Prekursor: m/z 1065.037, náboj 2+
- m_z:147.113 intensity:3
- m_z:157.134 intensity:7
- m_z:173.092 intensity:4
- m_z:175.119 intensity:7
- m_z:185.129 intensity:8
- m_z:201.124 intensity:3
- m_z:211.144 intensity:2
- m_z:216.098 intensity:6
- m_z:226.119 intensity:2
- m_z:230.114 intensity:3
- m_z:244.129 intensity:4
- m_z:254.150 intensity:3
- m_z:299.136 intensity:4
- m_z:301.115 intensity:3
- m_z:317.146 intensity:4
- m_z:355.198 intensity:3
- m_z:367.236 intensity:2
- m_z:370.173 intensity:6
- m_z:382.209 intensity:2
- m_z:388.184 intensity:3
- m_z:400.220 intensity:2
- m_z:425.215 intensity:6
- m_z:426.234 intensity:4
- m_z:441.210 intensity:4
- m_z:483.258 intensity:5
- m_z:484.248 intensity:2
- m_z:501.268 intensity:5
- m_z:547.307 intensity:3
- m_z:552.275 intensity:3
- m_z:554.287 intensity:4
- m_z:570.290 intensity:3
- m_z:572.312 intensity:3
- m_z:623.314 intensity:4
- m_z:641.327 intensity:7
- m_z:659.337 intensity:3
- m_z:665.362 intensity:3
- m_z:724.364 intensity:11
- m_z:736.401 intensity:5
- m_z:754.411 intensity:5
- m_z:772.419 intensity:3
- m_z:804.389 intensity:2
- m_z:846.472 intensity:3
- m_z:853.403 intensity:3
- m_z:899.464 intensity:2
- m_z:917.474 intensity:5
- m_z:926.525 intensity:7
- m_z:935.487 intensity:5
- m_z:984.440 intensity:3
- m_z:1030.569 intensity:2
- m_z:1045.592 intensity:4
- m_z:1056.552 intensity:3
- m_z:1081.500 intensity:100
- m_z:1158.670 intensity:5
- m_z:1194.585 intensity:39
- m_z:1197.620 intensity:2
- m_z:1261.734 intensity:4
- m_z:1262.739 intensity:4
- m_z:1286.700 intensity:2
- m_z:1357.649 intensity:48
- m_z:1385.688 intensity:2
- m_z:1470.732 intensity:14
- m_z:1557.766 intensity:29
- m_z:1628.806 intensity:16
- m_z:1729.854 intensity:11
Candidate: ALSQTASLYLPMEGLESYR (99%)
Modifications: none
Calculated monoisotopic mass: 2128.0511 Da
Bonds covered: 13 of 18
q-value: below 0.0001
Protein: Aminotransferase (GPY51_22865, A0A6L9JV36)
Location: 58-76
Fragment annotation: [(1081.50, "y(9)"), (1357.65, "y(11)"), (1194.59, "y(10)"), (1557.77, "y(13)"), (1628.81, "y(14)"), (1470.73, "y(12)"), (724.36, "y(6)"), (1729.85, "y(15)"), (185.13, "b(2)"), (641.33, "b(7)-18"), (175.12, "y(1)"), (157.13, "a(2)"), (216.10, "internal SQ"), (425.22, "y(3)"), (917.47, "b(9)-18"), (935.49, "b(9)"), (483.26, "b(5)-18"), (754.41, "b(8)-18"), (501.27, "b(5)"), (299.14, "internal SQT-18"), (317.15, "internal SQT"), (173.09, "internal TA"), (254.15, "b(3)-18"), (659.34, "b(7)"), (388.18, "internal SQTA"), (853.40, "y(7)"), (201.12, "internal LS"), (772.42, "b(8)"), (984.44, "y(8)"), (230.11, "internal QT"), (382.21, "b(4)-18"), (400.22, "b(4)"), (211.14, "internal LP")]

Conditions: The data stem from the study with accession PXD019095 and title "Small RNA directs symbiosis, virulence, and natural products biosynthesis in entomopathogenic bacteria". Sample organism: Photorhabdus laumondii. The protease here was trypsin. Mass spectrometer: Q Exactive.